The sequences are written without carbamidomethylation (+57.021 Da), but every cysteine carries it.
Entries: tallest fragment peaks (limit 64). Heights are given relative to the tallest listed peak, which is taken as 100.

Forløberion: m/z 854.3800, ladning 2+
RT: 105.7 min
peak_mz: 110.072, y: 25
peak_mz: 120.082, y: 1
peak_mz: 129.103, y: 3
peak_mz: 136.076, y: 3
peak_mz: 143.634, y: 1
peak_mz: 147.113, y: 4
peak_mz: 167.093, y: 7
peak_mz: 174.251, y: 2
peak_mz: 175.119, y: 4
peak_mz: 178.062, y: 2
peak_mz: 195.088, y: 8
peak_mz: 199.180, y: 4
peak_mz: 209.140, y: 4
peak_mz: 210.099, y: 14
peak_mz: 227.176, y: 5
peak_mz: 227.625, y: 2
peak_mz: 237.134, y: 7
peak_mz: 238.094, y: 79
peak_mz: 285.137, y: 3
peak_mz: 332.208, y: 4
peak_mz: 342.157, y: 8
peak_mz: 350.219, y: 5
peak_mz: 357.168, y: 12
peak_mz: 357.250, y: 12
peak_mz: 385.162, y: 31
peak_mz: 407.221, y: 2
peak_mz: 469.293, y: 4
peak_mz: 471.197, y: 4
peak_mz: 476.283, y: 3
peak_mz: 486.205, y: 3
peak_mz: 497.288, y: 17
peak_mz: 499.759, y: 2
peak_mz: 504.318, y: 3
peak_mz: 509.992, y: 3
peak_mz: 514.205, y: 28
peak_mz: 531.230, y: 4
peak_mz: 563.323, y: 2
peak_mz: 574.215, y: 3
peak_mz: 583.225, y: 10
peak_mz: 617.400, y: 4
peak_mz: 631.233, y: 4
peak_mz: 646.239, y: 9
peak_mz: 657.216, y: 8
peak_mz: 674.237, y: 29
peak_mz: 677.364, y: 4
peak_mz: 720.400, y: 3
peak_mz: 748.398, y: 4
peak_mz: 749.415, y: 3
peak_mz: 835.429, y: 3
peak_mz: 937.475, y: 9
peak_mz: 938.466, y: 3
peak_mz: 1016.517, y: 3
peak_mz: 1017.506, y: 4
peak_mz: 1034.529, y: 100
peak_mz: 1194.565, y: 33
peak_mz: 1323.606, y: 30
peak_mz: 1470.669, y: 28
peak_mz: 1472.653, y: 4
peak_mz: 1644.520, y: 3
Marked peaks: 175.119: y1 +R, 476.283: y4 +STI, 677.364: y6 +NS, 937.475: y8 +PY, 1034.529: y9 +P, 1194.565: y10 +C, 1323.606: y11 +E, 1470.669: y12 +F, 238.094: b2 +[+43.0058]-GH, 385.162: b3 +F, 514.205: b4 +E, 674.237: b5 +C, 1016.517: y9-H2O, 1017.506: y9-NH3, 210.099: a2, 357.168: a3, 646.239: a5, 285.137: internal HF, 110.072: immonium H, 120.082: immonium F, 136.076: immonium Y
Sequence: [+43.0058]-GHFECPPYNSSTIR
How sure: 0.99
Also possible: none
Theoretical neutral mass: 1706.7471 Da
Precursor error: -1.0 ppm
Bond coverage: 8 of 13
From protein: Lariat debranching enzyme (DBR1, Q9UK59)
Residues: 135-148
Order not fixed by the main ion series: G1-H2, P7-Y8, N9-S10, S11-I13

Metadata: Sample: Homo sapiens. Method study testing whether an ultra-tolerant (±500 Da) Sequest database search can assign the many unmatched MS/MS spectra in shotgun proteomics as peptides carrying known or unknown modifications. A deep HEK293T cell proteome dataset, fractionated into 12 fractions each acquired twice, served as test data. Recorded for this sample: strain: HEK293T; material: cells; method: Q Exactive, data-dependent MS/MS. enzyme=trypsin. Precursors were fragmented using HCD.